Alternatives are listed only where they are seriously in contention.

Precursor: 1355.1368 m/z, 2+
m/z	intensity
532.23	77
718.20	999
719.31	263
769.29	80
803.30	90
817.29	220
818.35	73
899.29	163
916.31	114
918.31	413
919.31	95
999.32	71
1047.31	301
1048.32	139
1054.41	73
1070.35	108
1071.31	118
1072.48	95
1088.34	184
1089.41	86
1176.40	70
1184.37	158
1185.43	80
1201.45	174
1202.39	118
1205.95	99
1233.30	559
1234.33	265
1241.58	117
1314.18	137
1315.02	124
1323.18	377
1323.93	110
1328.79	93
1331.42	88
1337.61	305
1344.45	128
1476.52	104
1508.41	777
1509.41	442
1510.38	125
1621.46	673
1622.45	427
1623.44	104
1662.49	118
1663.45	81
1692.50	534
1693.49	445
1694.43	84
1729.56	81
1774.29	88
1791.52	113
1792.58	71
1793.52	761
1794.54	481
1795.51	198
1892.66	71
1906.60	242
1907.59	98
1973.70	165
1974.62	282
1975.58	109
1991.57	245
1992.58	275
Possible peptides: no confident match

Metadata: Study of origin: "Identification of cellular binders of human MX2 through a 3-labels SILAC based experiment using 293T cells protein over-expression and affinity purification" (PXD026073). Material from Homo sapiens was analysed. The sample: strain: 293T; material: cell lysate; extract: streptavidin affinity purification. The peptides result from digestion with trypsin. Mass spectrometer used: LTQ Orbitrap Velos. The fragment scans are low resolution (about ±0.5 m/z).